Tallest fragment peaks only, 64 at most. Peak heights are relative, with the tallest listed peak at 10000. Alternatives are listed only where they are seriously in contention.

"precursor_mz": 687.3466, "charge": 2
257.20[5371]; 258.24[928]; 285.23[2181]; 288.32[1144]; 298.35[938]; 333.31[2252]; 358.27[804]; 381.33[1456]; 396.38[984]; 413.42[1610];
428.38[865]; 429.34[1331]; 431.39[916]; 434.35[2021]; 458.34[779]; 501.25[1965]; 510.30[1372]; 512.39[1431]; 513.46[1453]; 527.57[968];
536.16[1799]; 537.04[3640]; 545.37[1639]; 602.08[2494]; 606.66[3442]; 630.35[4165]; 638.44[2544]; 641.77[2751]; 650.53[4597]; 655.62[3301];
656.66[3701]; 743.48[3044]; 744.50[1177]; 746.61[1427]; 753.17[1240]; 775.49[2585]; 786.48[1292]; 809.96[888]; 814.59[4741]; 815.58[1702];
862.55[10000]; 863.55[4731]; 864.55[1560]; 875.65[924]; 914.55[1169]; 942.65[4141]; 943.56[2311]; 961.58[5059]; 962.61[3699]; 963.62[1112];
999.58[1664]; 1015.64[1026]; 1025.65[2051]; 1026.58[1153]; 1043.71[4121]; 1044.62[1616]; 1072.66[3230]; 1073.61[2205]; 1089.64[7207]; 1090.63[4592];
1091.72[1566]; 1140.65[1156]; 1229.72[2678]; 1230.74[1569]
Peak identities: 381.33 y3; 510.30 y4; 638.44 y5; 775.49 y6; 862.55 y7; 961.58 y8; 1089.64 y9; 545.37 y9++; 602.08 y10++; 285.23 b2; 413.42 b3; 512.39 b4; 1140.65 b9; 396.38 b3-NH3; 257.20 a2; 863.55 y7 M+1; 962.61 y8 M+1; 1090.63 y9 M+1
Top hit: (+57.02)-NIQVSHQEFSK
ID confidence: weak
Measured neutral mass: 1372.679 Da

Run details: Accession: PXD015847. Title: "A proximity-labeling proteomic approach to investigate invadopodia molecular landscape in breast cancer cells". Organism(s): Homo sapiens. Conditions of this sample: strain: MDA-MB-231; material: cells; extract: avidin pulldown of biotinylated proteins. enzyme=trypsin. For these measurements the instrument was LTQ Orbitrap Velos. Fragment tolerance: 0.5 m/z.